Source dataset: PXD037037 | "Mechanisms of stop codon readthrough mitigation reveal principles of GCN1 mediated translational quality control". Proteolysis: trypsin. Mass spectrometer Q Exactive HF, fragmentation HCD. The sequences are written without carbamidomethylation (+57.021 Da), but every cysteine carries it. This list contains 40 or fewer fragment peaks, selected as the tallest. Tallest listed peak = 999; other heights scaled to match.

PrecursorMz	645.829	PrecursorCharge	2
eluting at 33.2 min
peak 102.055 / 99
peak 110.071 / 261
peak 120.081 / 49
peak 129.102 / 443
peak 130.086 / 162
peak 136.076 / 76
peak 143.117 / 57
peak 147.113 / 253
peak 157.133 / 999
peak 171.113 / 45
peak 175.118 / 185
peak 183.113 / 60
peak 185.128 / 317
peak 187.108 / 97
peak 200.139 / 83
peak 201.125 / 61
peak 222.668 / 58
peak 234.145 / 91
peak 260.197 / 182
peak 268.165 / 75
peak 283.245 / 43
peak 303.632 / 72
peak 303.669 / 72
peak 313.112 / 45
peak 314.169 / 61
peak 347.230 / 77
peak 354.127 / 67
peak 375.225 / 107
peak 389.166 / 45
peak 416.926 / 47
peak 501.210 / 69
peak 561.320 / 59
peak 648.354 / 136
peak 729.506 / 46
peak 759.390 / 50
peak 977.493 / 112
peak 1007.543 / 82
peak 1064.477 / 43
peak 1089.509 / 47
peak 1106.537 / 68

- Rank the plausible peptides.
  AIESNQSSVDLK (confident, 99%)

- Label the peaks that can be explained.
  147.113 y1 | 260.197 y2 | 375.225 y3 | 561.320 y5 | 648.354 y6 | 977.493 y9 | 1106.537 y10 | 185.128 b2 | 314.169 b3 | 129.102 y1-18 | 130.086 y1-17 | 759.390 y7-17 | 1089.509 y10-17 | 157.133 a2 | 187.108 internal SV | 389.166 internal SSVD | 102.055 imm(E)

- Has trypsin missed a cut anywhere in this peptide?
  No missed sites.

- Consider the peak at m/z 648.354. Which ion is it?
  The signal at m/z 648.354 is annotated y6: the last 6 residues (SSVDLK), charge 1+.

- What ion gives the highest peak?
  The peak at m/z 157.133 belongs to a2, i.e. the first 2 residues (AI), charge 1+, minus CO.

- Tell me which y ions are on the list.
  y1, y2, y3, y5, y6, y9 and y10.